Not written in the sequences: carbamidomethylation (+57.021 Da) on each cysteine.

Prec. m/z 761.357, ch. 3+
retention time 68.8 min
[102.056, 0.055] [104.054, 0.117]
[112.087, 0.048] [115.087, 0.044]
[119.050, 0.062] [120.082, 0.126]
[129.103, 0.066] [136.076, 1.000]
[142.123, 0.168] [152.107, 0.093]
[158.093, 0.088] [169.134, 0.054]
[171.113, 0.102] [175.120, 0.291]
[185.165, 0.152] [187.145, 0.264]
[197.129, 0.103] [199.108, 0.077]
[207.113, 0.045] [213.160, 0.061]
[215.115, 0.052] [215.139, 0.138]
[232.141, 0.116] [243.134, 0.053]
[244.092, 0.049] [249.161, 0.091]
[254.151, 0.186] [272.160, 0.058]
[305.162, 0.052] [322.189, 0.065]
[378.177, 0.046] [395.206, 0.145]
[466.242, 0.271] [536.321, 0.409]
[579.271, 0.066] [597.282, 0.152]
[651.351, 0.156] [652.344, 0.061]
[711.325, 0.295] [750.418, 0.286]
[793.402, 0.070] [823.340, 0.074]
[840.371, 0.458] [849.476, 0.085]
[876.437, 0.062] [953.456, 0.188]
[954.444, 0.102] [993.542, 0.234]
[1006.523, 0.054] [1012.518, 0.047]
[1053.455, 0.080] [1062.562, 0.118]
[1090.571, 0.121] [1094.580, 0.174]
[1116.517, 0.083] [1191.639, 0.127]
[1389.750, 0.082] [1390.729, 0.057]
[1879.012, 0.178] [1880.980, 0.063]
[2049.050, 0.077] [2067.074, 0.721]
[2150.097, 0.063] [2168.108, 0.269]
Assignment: VLGTGMYTDDLYLENMAYGR
Posterior probability: 99%
Mods: none | Elemental formula: C100H152N24O33S2 | Calculated mass: 2281.0395 Da | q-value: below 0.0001 | From protein: Selenium-dependent molybdenum hydroxylase 1 (xdh, A0A0B7GUE1) | Position in protein: 176-195
Peak labels: 136.076: Imm-Y, 840.371: y7, 711.325: y6, 175.120: y1, 466.242: y4, 953.456: y8, 185.165: a2, 597.282: y5, 395.206: y3, 104.054: Imm-M, 232.141: y2, 158.093: y1-17, 1116.517: y9, 1053.455: b10, 823.340: y7-17, 213.160: b2, 102.056: Imm-E, 215.115: y2-17, 112.087: Imm-R-17, 378.177: y3-17
Likely interfering peptide: LTGMSFRVPTPTGSVVDLTFR, charge 3, m/z 761.07; its peaks: 215.139: b2, 272.160: b3, 322.189: y2, 536.321: y4, 651.351: y5, 750.418: y6, 793.402: b7, 993.542: y9, 1090.571: b10, 1094.580: y10, 1191.639: y11, 1389.750: y13, 1879.012: y17, 2067.074: y19, 2168.108: y20

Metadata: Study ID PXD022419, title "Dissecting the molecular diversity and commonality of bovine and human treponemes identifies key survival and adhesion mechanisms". The sample: material: cell pellet. Cleavage enzyme: trypsin. Measurements were performed with Q Exactive as the instrument.